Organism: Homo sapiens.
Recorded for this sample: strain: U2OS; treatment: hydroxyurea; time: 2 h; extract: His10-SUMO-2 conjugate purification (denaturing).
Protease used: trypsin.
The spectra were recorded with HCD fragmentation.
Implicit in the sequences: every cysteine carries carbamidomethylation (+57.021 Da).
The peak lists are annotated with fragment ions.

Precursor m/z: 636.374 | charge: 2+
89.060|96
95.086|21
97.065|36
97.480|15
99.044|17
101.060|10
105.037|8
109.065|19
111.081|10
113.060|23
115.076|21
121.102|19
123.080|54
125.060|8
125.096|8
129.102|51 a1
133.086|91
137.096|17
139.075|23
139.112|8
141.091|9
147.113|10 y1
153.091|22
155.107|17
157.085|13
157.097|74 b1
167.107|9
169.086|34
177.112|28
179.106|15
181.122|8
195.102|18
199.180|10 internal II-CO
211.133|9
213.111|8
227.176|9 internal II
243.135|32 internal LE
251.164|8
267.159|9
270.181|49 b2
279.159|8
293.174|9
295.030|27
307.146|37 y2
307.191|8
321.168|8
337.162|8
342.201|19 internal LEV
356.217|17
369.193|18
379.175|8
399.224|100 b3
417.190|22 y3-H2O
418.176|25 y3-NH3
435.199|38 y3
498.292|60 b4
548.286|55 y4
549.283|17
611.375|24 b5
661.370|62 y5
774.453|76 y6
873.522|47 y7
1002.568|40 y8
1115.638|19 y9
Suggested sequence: [Carbamyl]-LLEVIILQCK
Reliability: high, 99%
PTMs: carbamylation on the N-terminus | Molecular formula: C57H102N14O16S | Calculated monoisotopic mass: 1270.7319 Da | Explained intensity: 51% | Bond coverage: 9 of 9 | Precursor neutral mass: 1270.733 Da | Order not fixed by the main ion series: none